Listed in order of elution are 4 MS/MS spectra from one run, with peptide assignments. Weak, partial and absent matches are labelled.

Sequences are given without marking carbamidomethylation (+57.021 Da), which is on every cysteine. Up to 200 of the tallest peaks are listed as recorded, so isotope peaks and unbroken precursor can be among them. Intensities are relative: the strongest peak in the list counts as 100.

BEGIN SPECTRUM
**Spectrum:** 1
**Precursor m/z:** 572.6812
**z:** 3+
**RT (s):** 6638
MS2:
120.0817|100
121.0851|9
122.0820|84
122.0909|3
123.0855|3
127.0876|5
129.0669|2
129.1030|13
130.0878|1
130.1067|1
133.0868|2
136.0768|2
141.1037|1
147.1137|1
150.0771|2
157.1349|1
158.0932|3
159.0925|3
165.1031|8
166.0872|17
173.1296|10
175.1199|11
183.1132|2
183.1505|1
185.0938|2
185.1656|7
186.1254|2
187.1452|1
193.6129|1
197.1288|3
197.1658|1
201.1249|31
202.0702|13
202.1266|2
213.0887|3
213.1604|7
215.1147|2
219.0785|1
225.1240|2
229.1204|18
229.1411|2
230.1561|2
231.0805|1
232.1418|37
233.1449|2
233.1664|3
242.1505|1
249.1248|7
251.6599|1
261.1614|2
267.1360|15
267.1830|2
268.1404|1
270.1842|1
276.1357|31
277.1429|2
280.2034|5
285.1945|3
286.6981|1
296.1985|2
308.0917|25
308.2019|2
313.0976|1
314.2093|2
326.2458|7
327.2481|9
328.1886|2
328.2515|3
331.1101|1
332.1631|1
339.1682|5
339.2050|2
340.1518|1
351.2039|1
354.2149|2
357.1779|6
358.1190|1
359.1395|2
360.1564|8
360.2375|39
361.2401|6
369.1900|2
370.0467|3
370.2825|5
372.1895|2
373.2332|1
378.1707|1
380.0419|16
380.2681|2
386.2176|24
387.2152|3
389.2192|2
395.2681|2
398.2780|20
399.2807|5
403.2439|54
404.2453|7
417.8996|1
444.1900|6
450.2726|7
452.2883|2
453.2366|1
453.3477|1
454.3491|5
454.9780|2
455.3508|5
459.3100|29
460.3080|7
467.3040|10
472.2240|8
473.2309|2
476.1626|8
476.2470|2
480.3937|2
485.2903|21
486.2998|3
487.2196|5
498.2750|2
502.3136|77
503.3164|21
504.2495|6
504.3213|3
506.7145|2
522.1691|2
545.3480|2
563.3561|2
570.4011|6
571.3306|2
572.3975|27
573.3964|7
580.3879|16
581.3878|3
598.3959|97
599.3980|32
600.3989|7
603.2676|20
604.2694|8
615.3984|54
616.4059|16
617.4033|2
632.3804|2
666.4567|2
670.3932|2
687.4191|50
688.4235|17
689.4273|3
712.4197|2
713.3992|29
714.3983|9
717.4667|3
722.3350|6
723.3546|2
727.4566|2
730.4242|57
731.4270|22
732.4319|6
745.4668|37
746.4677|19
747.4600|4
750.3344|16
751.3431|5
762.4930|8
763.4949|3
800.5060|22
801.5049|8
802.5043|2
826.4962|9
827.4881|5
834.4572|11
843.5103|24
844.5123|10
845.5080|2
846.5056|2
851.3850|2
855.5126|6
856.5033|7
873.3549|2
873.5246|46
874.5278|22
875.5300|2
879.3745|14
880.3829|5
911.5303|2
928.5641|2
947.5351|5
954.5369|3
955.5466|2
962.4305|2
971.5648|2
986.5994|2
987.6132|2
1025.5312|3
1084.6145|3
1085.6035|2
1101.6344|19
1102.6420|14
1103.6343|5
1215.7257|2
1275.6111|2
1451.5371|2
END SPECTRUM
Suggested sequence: KGVLSIFQLDLVK[Carbamyl]GR (90%)
Calculated mass: 1715.0094 Da
Ions assigned: 120.08 immonium F, 598.40 b6, 502.31 y4, 730.42 y6, 403.24 y3, 615.40 y5, 873.52 b8, 232.14 y2, 745.47 b7, 599.40 b6 iso1, 276.14 int FQ, 201.12 int LS, 713.40 y6-NH3, 843.51 y7, 386.22 y3-NH3, 731.43 y6 iso1, 874.53 b8 iso1, 485.29 y4-NH3, 503.32 y4 iso1, 398.28 b4, 1101.63 b10, 746.47 b7 iso1, 229.12 int LD, 616.41 y5 iso1, 580.39 b6-H2O, 1102.64 b10 iso1, 175.12 y1, 844.51 y7 iso1, 467.30 b5-H2O, 173.13 int LS-CO, 714.40 y6-NH3 iso1, 121.09 immonium F iso1, 404.25 y3 iso1, 185.17 int VL-CO, 600.40 b6 iso2, 856.50 b8-NH3, 213.16 int VL, 732.43 y6 iso2, 504.25 int FQLD, 570.40 a6, 357.18 int QLD, 855.51 b8-H2O, 399.28 b4 iso1, 370.28 a4, 233.17 int IF-CO, 285.19 b3, 504.32 y4 iso2, 1084.61 b10-NH3, 717.47 a7, 581.39 b6-H2O iso1, 954.54 y8-NH3, 158.09 y1-NH3, 727.46 b7-H2O, 183.11 int LS-H2O, 215.11 y2-NH3, 875.53 b8 iso2, 971.56 y8, 233.14 y2 iso1, 267.18 b3-H2O, 328.19 int DLV, 308.20 y5 2+, 261.16 int IF, 296.20 int LSI-H2O, 846.51 y7 iso3, 845.51 y7 iso2, 955.55 y8-NH3 iso1, 617.40 y5 iso2, 380.27 b4-H2O, 389.22 int IFQ, 202.13 int LS iso1, 712.42 y6-H2O, 186.13 b2, 314.21 int LSI, 373.23 b7 2+, 242.15 int QL, 270.18 int GVL, 251.66 y4 2+, 193.61 y3-NH3 2+

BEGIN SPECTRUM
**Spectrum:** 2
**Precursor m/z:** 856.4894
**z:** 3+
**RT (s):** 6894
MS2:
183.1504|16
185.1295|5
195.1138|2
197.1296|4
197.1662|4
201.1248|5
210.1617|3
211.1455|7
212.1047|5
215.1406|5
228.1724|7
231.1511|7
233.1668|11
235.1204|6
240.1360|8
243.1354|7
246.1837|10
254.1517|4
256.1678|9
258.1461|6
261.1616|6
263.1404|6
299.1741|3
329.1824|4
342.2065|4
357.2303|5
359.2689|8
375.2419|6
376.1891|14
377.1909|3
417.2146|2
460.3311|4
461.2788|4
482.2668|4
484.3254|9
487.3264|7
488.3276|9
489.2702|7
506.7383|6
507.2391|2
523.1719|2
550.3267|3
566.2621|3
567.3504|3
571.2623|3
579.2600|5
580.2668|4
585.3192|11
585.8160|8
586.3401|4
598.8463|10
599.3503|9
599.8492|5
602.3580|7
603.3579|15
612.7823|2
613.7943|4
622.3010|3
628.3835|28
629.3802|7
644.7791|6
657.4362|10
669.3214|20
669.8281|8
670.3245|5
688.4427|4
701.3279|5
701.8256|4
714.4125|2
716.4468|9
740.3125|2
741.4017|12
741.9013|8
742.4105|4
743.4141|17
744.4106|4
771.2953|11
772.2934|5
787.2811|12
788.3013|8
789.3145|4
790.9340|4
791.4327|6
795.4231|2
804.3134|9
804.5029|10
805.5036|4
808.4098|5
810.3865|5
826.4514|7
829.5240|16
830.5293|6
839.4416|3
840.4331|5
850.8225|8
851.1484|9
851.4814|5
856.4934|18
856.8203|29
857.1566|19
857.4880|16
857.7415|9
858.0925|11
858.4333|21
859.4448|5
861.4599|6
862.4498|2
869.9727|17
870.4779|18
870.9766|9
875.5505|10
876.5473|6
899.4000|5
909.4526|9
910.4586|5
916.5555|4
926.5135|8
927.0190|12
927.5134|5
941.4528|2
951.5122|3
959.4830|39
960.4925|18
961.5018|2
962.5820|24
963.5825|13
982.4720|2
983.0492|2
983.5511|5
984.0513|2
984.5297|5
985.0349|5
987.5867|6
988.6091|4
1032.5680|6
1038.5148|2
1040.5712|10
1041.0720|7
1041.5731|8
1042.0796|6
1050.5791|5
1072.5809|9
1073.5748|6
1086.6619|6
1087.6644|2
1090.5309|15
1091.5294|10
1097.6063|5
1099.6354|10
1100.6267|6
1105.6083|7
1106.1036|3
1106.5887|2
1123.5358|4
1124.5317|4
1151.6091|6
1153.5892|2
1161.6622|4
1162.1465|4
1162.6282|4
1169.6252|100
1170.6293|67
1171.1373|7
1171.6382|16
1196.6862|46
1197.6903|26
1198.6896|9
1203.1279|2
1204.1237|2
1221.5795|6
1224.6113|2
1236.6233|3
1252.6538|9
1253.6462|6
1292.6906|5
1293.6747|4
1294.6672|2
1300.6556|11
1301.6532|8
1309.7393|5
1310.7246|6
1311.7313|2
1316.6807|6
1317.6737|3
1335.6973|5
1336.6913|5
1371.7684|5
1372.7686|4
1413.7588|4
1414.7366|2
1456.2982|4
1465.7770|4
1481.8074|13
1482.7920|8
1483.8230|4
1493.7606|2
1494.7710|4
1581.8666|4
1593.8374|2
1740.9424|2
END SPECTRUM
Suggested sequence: KVFLDLLSAVGNNPH[Oxidation]AAFGLQLVK (45%); else something unlisted (55%)
Ions assigned: 1196.69 y11, 856.82 prec 3+ iso1, 1197.69 y11 iso1, 857.16 prec 3+ iso2, 856.49 prec 3+, 870.48 y17 2+ iso1, 869.97 y17 2+, 829.52 b7, 857.49 prec 3+ iso3, 603.36 b5, 376.19 int FLD, 1481.81 y14, 927.02 y18 2+ iso1, 741.40 y14 2+, 804.50 y7, 598.85 y11 2+, 1040.57 y20 2+, 657.44 y6, 1099.64 y10, 246.18 y2, 875.55 y8, 870.98 y17 2+ iso2, 488.33 b4, 716.45 b6, 1198.69 y11 iso2, 599.35 y11 2+ iso1, 926.51 y18 2+, 1041.57 y20 2+ iso2, 850.82 prec-NH3 3+, 359.27 y3, 741.90 y14 2+ iso1, 240.14 int SAV-H2O, 228.17 b2, 211.15 b2-NH3, 1041.07 y20 2+ iso1, 826.45 y16 2+, 487.33 y4, 987.59 b9, 791.43 y15 2+ iso1, 830.53 b7 iso1, 876.55 y8 iso1, 1310.72 y12, 1032.57 b20-NH3 2+, 375.24 b3, 1086.66 b10, 1042.08 y20 2+ iso3, 861.46 y17-NH3 2+, 258.15 int SAV, 984.53 b19 2+, 927.51 y18 2+ iso2, 983.55 y19 2+ iso1, 357.23 b3-H2O, 1371.77 b13, 599.85 y11 2+ iso2, 985.03 b19 2+ iso1, 1372.77 b13 iso1, 460.33 a4, 688.44 a6, 1162.15 y22-NH3 2+, 790.93 y15 2+, 916.56 b8, 805.50 y7 iso1, 342.21 int LDL, 299.17 int GLQ, 377.19 int FLD iso1, 210.16 b2-H2O, 550.33 y10 2+, 1087.66 b10 iso1, 983.05 y19 2+, 984.05 y19 2+ iso2, 1311.73 y12 iso1

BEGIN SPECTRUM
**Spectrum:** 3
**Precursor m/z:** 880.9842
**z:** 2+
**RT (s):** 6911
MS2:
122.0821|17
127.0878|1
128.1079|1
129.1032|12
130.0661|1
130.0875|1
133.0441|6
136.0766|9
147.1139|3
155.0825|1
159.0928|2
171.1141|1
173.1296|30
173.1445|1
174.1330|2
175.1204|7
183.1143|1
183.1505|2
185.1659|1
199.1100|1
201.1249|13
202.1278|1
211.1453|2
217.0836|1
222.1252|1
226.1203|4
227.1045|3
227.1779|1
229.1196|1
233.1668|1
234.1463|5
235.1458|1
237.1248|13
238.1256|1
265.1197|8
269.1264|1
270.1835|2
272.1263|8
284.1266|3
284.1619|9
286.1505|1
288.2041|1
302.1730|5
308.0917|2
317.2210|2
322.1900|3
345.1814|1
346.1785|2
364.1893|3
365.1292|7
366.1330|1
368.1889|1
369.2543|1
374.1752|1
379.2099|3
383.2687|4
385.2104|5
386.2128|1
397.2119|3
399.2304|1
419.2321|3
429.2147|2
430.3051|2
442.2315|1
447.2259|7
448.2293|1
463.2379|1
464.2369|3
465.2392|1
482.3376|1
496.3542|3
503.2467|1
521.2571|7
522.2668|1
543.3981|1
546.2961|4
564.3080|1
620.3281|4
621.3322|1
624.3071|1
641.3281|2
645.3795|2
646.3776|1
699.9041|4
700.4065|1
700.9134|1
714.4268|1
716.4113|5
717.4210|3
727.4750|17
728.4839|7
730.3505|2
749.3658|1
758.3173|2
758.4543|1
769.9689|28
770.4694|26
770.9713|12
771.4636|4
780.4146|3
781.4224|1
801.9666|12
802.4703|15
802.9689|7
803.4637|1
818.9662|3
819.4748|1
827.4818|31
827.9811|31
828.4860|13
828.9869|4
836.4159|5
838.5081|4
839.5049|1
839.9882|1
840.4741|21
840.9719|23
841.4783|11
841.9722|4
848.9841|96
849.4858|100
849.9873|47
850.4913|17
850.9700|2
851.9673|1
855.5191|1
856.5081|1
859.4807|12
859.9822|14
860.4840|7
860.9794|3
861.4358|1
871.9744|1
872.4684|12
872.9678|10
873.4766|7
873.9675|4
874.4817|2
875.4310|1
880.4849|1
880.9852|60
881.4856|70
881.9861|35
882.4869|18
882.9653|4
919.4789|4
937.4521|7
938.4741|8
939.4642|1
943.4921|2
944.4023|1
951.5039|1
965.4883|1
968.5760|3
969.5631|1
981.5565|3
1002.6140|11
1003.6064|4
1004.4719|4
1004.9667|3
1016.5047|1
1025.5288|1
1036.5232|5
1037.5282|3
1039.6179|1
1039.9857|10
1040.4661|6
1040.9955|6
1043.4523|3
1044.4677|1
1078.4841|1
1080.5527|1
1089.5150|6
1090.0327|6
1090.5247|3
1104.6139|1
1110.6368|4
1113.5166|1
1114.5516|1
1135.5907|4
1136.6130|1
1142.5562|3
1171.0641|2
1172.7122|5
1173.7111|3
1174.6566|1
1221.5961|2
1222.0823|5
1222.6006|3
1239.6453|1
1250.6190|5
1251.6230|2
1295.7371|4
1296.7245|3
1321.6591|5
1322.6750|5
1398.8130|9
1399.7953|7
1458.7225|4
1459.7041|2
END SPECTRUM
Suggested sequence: [Carbamyl]-DLLGQAAIRPLTM[Oxidation]FR (40%); else something unlisted (60%)
Ions assigned: 849.49 prec-CH4SO 2+ iso1, 848.98 prec-CH4SO 2+, 881.49 prec 2+ iso1, 880.99 prec 2+, 849.99 prec-CH4SO 2+ iso2, 881.99 prec 2+ iso2, 769.97 y14-CH4SO 2+, 770.47 y14-CH4SO 2+ iso1, 882.49 prec 2+ iso3, 850.49 prec-CH4SO 2+ iso3, 802.47 y14 2+ iso1, 770.97 y14-CH4SO 2+ iso2, 872.47 prec-NH3 2+, 801.97 y14 2+, 872.97 prec-NH3 2+ iso1, 272.13 b2, 175.12 y1, 873.48 prec-NH3 2+ iso2, 802.97 y14 2+ iso2, 385.21 b3, 716.41 y6-CH4SO, 981.56 b9, 780.41 y6, 717.42 y6-CH4SO iso1, 322.19 y2, 641.33 b6, 386.21 b3 iso1, 1174.66 b11-NH3, 803.46 y14 2+ iso3, 624.31 b6-NH3, 442.23 b4, 871.97 prec-H2O 2+, 781.42 y6 iso1

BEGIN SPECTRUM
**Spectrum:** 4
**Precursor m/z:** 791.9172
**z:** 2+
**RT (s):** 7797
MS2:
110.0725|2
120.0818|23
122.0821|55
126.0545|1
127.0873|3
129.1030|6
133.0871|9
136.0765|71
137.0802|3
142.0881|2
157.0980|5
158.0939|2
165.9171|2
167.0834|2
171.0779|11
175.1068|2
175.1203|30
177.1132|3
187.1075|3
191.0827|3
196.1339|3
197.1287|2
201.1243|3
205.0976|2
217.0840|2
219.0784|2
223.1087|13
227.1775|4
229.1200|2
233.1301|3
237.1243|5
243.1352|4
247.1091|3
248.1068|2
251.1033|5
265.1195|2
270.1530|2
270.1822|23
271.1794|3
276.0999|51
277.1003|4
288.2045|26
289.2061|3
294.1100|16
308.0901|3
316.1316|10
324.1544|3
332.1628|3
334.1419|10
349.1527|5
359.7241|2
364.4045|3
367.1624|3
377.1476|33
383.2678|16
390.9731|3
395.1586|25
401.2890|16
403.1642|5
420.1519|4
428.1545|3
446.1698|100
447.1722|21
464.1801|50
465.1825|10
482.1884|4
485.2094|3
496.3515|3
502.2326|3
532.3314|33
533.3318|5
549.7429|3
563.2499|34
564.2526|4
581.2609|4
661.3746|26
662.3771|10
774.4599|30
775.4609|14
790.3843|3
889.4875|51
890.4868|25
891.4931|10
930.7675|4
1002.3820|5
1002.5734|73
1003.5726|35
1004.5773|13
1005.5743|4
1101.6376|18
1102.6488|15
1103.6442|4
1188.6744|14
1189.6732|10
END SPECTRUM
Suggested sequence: [Carbamyl]-SYTSVIDLEMILR (90%)
Calculated mass: 1581.8072 Da
Ions assigned: 1002.57 y8, 136.08 immonium Y, 276.10 b2-H2O, 889.49 y7, 464.18 b4-H2O, 1003.57 y8 iso1, 563.25 b5-H2O, 377.15 b3-H2O, 532.33 y4, 774.46 y6, 175.12 y1, 288.20 y2, 661.37 y5, 890.49 y7 iso1, 395.16 b3, 1101.64 y9, 294.11 b2, 401.29 y3, 1102.65 y9 iso1, 775.46 y6 iso1, 1188.67 y10, 1004.58 y8 iso2, 891.49 y7 iso2, 662.38 y5 iso1, 1189.67 y10 iso1, 465.18 b4-H2O iso1, 237.12 int YT-CO, 533.33 y4 iso1, 277.10 b2-H2O iso1, 564.25 b5-H2O iso1, 482.19 b4, 227.18 int IL, 1103.64 y9 iso2, 581.26 b5, 1005.57 y8 iso3, 243.14 int LE, 137.08 immonium Y iso1, 367.16 a3, 271.18 y2-NH3, 201.12 int ID-CO, 289.21 y2 iso1, 247.11 int YT-H2O, 187.11 int SV, 265.12 int YT, 229.12 int ID, 158.09 y1-NH3

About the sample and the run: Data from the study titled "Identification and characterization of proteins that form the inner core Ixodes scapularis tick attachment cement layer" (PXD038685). The study covers Ixodes scapularis and Oryctolagus cuniculus. The study identifies proteins forming the inner core layer of Ixodes scapularis attachment cement, aiming to find targets whose disruption would prevent tick feeding. Cement was isolated by laser-capture microdissection from cryosections of rabbit skin biopsies at sites where adult female ticks had been attached for 6 h or 24 h, and proteins were identified by LC-MS/MS, with unfed tick mouthparts used for comparison. Laser-captured cement from skin cryosections extracted in urea buffer, reduced (TCEP), alkylated (iodoacetamide), trypsin-digested in solution; nanoflow reversed-phase C18 LC-MS/MS on Easy NanoLC II with Q Exactive, searched against tick and rabbit proteins. Recorded for this sample: extract: urea protein extract, trypsin digest. Peptides were produced with trypsin as the protease. For these measurements the instrument was Q Exactive HF.